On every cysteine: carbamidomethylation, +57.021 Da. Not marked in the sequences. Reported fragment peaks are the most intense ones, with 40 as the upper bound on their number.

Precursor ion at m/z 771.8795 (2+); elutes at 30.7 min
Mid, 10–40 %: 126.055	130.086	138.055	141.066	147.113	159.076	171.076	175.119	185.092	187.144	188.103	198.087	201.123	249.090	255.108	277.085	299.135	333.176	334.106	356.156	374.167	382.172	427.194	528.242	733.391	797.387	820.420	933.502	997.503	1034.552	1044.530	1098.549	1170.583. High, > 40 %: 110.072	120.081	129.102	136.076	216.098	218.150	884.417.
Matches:
1. GTNTATLSGFM[Oxidation]IDAK	0.99
Error: +3.2 ppm
Intensity explained: 68%
Bonds covered: 9 of 14
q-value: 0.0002
Protein: Uncharacterized protein (RIL182_02490, C7GHT0)
Residues the ladder does not order: G1-T2, N3-T4, G9-I12
Annotated peaks:
120.08  immonium F
129.10  y1-H2O
130.09  y1-NH3
141.07  b2-H2O
147.11  y1
159.08  b2
188.10  TN-CO internal
198.09  TN-H2O internal
201.12  y2-NH3
216.10  TN internal
218.15  y2
255.11  b3-H2O
333.18  y3
356.16  b4-H2O
374.17  b4
427.19  b5-H2O
528.24  b6-H2O
733.39  y7-CH4SO
797.39  y7
820.42  y8-CH4SO
884.42  y8
933.50  y9-CH4SO
997.50  y9
1034.55  y10-CH4SO
1098.55  y10

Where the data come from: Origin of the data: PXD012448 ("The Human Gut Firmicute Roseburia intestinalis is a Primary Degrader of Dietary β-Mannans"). Taxon: Roseburia intestinalis L1-82. Experimental condition: strain: L1-82; genome: PRJNA30005; medium: YCFA with 0.5% acetylated galactoglucomannan; time: mid-exponential phase. The peptides come from proteins digested with trypsin. Fragmentation by HCD; spectra measured on Q Exactive.